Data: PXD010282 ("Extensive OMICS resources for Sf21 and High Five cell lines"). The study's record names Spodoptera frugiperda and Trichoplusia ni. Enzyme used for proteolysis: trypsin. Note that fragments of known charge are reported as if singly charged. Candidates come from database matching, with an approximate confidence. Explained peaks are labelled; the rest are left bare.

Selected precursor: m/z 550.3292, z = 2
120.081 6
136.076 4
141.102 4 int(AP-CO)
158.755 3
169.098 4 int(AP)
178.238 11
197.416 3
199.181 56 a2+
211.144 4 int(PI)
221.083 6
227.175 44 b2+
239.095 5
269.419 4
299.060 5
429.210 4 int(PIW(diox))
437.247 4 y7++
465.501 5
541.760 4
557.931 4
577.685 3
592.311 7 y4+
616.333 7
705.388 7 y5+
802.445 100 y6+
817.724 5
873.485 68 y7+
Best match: ILAPIW(diox)NLK
Probability correct: 85%
Mods: dioxidation on W6 | Chemical formula: C53H86N12O13 | Monoisotopic mass: 1098.6437 Da | Precursor mass error: +0.1 ppm | Matched intensity: 80% | Cleavages seen: 4 of 8 | From protein: Nuclear pore complex protein Nup154 (LOC113504413, A0A7E5WNZ7) | Residues: 689-697 | Protein's organism: Trichoplusia ni | Neutral mass: 1098.644 Da | Residues whose order the peaks leave open: W6-K9